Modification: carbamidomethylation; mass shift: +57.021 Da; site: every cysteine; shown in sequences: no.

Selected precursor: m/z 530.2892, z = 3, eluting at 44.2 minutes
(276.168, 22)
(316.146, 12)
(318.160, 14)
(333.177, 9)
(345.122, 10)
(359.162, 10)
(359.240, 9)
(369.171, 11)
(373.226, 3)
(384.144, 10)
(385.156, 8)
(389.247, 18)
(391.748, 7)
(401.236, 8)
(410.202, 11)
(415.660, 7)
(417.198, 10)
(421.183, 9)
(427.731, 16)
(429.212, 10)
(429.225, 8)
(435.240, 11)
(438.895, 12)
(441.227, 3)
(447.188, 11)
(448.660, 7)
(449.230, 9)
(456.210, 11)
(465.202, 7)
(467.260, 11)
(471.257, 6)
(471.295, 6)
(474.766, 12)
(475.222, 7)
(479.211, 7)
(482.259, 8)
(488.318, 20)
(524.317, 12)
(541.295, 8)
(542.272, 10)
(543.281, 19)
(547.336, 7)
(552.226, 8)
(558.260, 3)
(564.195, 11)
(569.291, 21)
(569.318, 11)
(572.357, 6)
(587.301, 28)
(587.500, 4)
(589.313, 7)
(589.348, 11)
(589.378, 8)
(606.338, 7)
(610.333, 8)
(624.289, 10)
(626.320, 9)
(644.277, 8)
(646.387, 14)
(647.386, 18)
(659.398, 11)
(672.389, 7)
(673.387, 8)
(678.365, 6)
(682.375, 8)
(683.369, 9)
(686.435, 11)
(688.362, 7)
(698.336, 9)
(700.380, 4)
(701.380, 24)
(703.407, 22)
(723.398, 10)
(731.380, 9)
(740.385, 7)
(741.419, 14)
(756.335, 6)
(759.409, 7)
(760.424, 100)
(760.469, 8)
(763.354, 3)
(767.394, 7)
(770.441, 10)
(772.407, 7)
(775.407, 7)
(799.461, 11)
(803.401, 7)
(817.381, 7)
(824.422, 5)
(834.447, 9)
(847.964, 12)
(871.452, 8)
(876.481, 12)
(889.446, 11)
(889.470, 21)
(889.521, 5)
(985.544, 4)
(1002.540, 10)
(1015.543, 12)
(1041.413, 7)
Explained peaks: {"276.168": "y2", "316.146": "int. LSD", "389.247": "y3", "456.210": "b5-18", "471.295": "y4-17", "488.318": "y4", "569.291": "b6-18", "587.301": "b6", "589.378": "y5", "646.387": "y6", "672.389": "a7", "682.375": "b7-18", "700.380": "b7", "703.407": "y7", "760.424": "y8", "871.452": "y9-18", "889.470": "y9", "985.544": "y10-17", "1002.540": "y10"}
Top hit: SALSDLLEGGGTVLTR - very strong, 99%
Modified residues: none
Calculated monoisotopic mass: 1587.8468 Da
Mass error: -0.6 ppm
Matched intensity: 32%
Residues whose order the peaks leave open: S1-L6, T15-R16

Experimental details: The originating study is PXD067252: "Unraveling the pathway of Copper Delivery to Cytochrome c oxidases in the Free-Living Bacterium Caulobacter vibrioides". Origin (species): Caulobacter vibrioides NA1000. Conditions of this sample: strain: NA1000; material: whole cells. Peptides were generated by digestion with trypsin. The peptides were measured on timsTOF Pro.